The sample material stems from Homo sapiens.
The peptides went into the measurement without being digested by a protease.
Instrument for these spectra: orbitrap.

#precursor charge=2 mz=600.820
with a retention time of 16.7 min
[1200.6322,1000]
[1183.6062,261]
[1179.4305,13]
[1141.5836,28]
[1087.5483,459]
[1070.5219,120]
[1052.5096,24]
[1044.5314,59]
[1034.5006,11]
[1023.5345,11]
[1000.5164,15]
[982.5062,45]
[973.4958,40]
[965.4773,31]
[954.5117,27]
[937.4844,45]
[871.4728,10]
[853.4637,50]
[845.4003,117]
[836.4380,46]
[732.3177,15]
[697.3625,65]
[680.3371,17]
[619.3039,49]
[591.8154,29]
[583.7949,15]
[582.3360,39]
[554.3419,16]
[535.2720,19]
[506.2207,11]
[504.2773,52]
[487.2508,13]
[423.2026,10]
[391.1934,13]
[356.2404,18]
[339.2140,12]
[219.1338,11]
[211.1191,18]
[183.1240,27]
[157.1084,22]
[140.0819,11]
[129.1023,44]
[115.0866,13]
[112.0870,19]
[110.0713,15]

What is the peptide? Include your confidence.
* RAKPEDRESL	99%

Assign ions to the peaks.
imm(R-NH3) = 112.0870, b2-NH3+ = 211.1191, y2+ = 219.1338, b3-NH3+ = 339.2140, b3+ = 356.2404, y7++ = 423.2026, y8++ = 487.2508, y4+ = 504.2773, b9++ = 535.2720, a5+ = 554.3419, b5+ = 582.3360, precursor-H2O++ = 591.8154, y5+ = 619.3039, b6-NH3+ = 680.3371, b6+ = 697.3625, b7-NH3+ = 836.4380, y7+ = 845.4003, b7+ = 853.4637, a8+ = 954.5117, b8-NH3+ = 965.4773, y8+ = 973.4958, b8+ = 982.5062, y9+ = 1044.5314, b9-NH3+ = 1052.5096, precursor+ = 1200.6322

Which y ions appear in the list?
y2, y4, y5, y7, y8 and y9.

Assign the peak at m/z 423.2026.
It is y7++ at m/z 423.2026: the last 7 residues (PEDRESL), charge 2+.